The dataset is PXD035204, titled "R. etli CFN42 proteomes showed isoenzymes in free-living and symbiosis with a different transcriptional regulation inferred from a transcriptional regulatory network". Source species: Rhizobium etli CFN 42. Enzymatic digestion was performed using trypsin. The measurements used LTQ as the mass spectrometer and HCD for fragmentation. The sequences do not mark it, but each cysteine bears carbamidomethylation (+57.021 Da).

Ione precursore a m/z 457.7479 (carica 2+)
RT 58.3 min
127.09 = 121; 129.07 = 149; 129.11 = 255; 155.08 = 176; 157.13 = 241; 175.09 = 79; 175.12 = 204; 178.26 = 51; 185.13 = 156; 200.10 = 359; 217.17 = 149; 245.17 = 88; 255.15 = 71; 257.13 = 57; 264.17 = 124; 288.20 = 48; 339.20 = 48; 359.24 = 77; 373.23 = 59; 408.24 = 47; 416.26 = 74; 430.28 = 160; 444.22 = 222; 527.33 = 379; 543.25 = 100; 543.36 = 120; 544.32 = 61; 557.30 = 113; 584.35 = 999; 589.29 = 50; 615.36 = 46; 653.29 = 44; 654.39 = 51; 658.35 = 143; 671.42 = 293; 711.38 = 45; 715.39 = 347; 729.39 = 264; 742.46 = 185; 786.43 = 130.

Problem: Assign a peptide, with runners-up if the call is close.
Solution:
  GAAMGPAALR: 0.99

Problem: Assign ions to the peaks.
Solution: internal GP-CO = 127.09, b2 = 129.07, internal GP = 155.08, y1 = 175.12, b3 = 200.10, y5^2 = 264.17, y2 = 288.20, y3 = 359.24, y4 = 430.28, y5 = 527.33, y6 = 584.35, y7 = 715.39, y8 = 786.43
Likely interfering peptide: ALATIGPDR, charge 2, m/z 457.26; its peaks: b2 = 185.13, y4 = 444.22, y5 = 557.30, y6 = 658.35, y7 = 729.39